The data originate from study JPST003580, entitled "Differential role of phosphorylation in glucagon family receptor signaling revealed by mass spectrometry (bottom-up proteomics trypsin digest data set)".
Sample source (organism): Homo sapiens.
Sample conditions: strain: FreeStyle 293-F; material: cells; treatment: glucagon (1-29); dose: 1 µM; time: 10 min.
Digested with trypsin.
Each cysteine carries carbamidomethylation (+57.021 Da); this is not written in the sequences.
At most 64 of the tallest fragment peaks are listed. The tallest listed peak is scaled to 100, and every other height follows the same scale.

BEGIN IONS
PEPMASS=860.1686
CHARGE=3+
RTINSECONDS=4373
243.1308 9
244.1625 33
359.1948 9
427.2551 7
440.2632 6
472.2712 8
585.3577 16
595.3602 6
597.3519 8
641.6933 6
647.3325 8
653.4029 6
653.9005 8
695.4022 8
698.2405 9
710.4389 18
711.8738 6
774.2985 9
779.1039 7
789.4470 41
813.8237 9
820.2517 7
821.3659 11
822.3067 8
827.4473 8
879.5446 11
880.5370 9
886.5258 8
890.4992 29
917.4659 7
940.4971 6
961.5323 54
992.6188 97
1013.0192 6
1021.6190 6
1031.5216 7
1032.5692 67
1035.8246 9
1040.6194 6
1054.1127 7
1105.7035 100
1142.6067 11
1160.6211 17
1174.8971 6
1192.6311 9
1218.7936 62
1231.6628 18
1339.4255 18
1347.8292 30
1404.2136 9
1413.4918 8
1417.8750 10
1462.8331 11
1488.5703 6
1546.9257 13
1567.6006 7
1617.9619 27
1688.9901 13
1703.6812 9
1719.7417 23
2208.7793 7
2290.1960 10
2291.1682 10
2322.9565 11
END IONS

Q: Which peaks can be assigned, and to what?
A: 244.1625: y2 +PK, 359.1948: y3 +D, 472.2712: y4 +I, 585.3577: y5 +I, 789.4470: y7 +GF, 890.4992: y8 +T, 961.5323: y9 +A, 1032.5692: y10 +A, 1160.6211: y11 +Q, 1231.6628: y12 +A, 879.5446: b9, 992.6188: b10 +I, 1105.7035: b11 +L, 1218.7936: b12 +L, 1347.8292: b13 +E, 1546.9257: b15 +AQ, 1617.9619: b16 +A, 1688.9901: b17 +A, 1054.1127: b21++, 1142.6067: y11-H2O, 886.5258: b18-H2O++, 243.1308: internal LE, 427.2551: internal LLEA

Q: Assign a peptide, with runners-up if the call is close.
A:
#1 GLLRPGTALILLEAQAATGFIIDPK | 0.99

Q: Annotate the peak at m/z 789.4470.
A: The m/z 789.4470 peak is y7, meaning the last 7 residues (GFIIDPK), charge 1+.

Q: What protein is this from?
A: Epiplakin (EPPK1, P58107), residues 633 to 657.